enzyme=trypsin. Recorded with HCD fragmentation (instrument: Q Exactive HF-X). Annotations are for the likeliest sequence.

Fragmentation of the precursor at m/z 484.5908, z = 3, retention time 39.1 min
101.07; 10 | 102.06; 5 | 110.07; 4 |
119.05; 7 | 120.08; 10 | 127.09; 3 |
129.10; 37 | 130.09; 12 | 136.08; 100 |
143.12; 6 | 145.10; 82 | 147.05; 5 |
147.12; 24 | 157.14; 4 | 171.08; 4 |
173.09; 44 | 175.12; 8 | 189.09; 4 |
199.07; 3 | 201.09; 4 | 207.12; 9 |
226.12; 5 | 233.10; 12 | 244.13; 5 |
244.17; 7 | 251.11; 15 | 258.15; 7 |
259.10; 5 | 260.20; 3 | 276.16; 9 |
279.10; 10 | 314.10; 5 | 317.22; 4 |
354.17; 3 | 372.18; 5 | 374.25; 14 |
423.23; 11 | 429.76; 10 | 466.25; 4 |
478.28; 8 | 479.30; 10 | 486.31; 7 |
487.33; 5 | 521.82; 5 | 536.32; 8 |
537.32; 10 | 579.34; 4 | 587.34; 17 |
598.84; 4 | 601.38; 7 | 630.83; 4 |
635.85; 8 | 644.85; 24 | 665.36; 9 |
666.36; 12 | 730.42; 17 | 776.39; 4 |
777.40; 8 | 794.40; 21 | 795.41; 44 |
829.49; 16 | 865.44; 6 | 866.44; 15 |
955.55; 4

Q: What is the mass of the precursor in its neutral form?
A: M = (m/z − 1.00728) × 3 = 1450.751 Da.

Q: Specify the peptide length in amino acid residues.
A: A total of 13 residues.

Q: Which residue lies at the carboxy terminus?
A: K, lysine.

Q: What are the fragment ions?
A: y(1) (147.12); y(2) (260.20); y(3) (317.22); y(4) (374.25); y(5) (487.33); y(5)²⁺ (244.17); y(6) (601.38); y(7) (730.42); y(8) (829.49); y(9)²⁺ (479.30); y(11)²⁺ (587.34); y(12)²⁺ (644.85); b(2) (279.10); y(1)-H2O (129.10); y(1)-NH3 (130.09); y(12)-H2O²⁺ (635.85); a(2) (251.11); imm. E (102.06); imm. Y (136.08)

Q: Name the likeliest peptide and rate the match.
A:
  YDTDKVENLGGLK (confident)
Likely co-fragmented peptide: TAEELFEK [z=2] - b(2) (173.09); y(2) (276.16); y(3) (423.23); y(4) (536.32); y(5) (665.36); y(6) (794.40); y(7) (865.44)